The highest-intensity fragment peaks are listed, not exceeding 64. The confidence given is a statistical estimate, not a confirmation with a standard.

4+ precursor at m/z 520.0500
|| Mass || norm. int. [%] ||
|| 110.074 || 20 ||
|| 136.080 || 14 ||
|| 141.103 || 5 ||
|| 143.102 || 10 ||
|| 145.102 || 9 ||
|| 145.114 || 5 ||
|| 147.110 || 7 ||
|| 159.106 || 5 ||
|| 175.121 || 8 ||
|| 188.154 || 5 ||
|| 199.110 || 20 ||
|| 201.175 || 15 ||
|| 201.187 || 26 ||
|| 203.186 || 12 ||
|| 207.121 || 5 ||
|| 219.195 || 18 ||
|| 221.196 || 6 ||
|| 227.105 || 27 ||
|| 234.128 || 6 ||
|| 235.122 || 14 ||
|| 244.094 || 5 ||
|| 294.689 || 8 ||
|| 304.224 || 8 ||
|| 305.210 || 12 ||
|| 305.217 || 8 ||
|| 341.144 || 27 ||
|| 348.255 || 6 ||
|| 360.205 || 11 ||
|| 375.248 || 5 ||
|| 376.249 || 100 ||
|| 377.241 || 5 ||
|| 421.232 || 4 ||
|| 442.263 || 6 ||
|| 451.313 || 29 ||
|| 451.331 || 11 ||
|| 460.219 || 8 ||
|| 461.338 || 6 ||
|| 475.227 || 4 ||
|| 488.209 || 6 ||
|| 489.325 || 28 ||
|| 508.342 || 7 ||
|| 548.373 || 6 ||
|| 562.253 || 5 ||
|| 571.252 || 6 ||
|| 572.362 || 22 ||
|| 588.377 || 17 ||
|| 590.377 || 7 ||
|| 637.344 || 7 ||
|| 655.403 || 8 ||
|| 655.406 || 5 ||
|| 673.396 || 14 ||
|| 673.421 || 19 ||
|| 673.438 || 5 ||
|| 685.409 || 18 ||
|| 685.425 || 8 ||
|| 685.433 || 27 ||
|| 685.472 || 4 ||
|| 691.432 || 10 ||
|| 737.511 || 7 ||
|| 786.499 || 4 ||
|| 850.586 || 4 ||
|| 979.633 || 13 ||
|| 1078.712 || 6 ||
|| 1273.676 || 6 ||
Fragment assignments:
110.074,imm. H
294.689,y2++
305.210,cleaved tag
341.144,PEN internal
348.255,a1
376.249,b1
451.313,y1
460.219,NFTP internal
461.338,a2
488.209,PENF internal
489.325,b2
572.362,b3-H2O
588.377,y2
590.377,b3
637.344,y8++
673.421,b4-H2O
685.433,y3
691.432,b4
786.499,b5-H2O
1273.676,y8
Plausible peptides:
1) [iTRAQ8plex]-AITTIPENFTPHK[iTRAQ8plex]: confident, 99%
Mods: an iTRAQ 8-plex tag on the N-terminus and an iTRAQ 8-plex tag on K13
Formula: C81[13C]14H153N23[15N]2O26
Monoisotopic mass: 2076.1829 Da
Error: -5.8 ppm
Bonds covered: 8 of 12
Species: Arachis hypogaea
Observed mass: 2076.171 Da
Residues whose order the peaks leave open: P6-T10

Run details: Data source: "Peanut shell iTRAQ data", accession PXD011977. The sample analysed here came from Arachis hypogaea. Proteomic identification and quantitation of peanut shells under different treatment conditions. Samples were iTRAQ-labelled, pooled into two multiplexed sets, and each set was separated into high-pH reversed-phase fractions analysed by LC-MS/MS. Conditions of this sample: run type: fraction series; material: shell; extract: high-pH reversed-phase peptide fraction; itraq channels: mixed treatment conditions. Protease for the digest: trypsin. Instrument: TripleTOF 5600.